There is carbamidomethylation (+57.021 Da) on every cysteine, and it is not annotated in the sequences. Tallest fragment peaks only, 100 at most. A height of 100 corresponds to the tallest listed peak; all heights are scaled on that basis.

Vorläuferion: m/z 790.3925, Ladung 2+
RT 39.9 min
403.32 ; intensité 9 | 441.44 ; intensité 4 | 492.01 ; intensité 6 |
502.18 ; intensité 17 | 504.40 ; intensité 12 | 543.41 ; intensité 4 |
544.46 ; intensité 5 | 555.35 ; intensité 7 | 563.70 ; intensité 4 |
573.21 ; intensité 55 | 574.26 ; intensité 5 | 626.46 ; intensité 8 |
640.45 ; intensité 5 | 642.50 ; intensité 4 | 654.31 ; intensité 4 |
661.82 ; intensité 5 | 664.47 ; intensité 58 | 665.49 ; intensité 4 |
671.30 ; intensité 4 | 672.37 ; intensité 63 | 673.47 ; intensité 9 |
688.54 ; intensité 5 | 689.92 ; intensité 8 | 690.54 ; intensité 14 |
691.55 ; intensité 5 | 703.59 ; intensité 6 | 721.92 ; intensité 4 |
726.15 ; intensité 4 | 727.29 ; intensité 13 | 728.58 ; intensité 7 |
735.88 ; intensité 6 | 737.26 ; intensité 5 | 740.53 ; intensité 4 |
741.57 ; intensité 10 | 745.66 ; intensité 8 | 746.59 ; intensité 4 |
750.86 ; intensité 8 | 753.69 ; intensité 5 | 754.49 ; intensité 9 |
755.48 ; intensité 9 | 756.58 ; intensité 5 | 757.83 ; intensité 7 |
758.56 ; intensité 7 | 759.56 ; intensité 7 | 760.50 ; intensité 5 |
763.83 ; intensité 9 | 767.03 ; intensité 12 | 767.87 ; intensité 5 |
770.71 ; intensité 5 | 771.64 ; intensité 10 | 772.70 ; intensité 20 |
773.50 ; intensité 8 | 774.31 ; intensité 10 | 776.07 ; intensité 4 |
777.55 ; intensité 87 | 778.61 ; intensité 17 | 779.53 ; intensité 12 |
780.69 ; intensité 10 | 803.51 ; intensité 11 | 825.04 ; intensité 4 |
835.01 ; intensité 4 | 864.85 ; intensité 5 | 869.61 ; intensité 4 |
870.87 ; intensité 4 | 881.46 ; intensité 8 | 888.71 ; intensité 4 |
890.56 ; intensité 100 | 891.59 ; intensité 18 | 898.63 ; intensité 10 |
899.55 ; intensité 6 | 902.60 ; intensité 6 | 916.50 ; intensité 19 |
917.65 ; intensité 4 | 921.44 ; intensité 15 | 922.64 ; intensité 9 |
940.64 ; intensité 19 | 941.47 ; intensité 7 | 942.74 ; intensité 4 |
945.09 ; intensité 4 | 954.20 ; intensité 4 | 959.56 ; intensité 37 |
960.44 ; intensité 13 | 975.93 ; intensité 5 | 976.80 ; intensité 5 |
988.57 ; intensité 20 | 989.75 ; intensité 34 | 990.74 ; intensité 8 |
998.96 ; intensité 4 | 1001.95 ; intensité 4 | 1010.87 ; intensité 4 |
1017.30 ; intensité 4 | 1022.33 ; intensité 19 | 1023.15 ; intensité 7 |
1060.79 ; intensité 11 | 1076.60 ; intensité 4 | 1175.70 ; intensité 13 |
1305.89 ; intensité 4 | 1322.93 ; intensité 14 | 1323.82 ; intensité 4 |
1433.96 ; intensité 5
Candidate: EQFDAVILCTGAQK (confidence 99%)
Molecular formula: C68H110N18O23S
Monoisotopic mass: 1578.7712 Da
Intensity explained: 51%
Bonds covered: 9 of 13
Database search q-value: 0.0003
Source protein: Glutamate synthase [NADPH] small chain (gltB, O34399)
Organism: Bacillus subtilis
Explained peaks:
403.32	y_4
502.18	b_4-H2O
504.40	y_5
573.21	b_5-H2O
664.47	y_6
665.49	y_6 iso1
672.37	b_6-H2O
690.54	b_6
691.55	b_6 iso1
777.55	y_7
778.61	y_7 iso1
803.51	b_7
890.56	y_8
891.59	y_8 iso1
898.63	b_8-H2O
916.50	b_8
917.65	b_8 iso1
989.75	y_9
990.74	y_9 iso1
1060.79	y_10
1076.60	b_9
1175.70	y_11
1322.93	y_12
1323.82	y_12 iso1

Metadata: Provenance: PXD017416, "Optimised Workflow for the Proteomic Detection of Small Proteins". Sample source (organism): Bacillus subtilis subsp. subtilis str. 168. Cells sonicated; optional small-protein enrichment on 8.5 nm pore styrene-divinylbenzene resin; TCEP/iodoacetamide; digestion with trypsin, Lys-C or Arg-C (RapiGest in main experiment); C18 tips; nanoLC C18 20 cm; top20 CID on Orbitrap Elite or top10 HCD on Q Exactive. The digesting enzyme was trypsin. Tandem mass spectra were obtained by CID. Fragment tolerance: 0.5 m/z.